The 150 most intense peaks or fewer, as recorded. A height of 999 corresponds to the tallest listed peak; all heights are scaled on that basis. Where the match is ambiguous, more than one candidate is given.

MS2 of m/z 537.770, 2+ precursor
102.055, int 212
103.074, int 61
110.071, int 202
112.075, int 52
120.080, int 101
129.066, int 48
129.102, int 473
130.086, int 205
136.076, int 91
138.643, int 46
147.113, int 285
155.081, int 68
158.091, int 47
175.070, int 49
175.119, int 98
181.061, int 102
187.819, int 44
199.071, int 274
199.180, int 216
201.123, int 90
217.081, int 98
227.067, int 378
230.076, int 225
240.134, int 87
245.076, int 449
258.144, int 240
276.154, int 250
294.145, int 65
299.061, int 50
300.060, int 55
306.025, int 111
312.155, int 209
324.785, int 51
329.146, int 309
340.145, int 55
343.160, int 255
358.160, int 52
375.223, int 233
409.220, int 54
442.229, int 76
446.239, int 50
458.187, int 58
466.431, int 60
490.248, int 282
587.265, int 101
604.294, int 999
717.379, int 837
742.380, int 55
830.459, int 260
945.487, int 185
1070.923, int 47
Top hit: EDIINDVEK, probability 99%
PTMs: none
Calculated monoisotopic mass: 1073.5241 Da
Intensity explained: 72%
Protein: Aromatic-L-amino-acid decarboxylase (DDC, P20711)
Protein positions: 54-62
Organism: Homo sapiens
Precursor neutral mass: 1073.525 Da
Termini: one end was not made by the enzyme
Marked peaks:
  102.055 a1
  129.102 y1-H2O
  130.086 y1-NH3
  147.113 y1
  217.081 a2
  227.067 b2-H2O
  230.076 int ND
  245.076 b2
  258.144 y2-H2O
  276.154 y2
  329.146 int NDV
  343.160 int IND
  358.160 b3
  375.223 y3
  442.229 int INDV
  458.187 int NDVE
  490.248 y4
  587.265 y5-NH3
  604.294 y5
  717.379 y6
  830.459 y7
  945.487 y8

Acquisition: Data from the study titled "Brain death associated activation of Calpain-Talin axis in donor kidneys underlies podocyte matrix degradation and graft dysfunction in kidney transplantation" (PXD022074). This sample is of Homo sapiens origin. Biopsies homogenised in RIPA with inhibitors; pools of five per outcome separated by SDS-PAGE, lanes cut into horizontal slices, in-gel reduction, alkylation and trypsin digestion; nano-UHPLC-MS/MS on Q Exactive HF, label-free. The sample: run type: fraction series; material: kidney cortex biopsy, pooled; fraction: gel slice 15. Peptides were generated by digestion with trypsin. For these measurements the instrument was Q Exactive HF.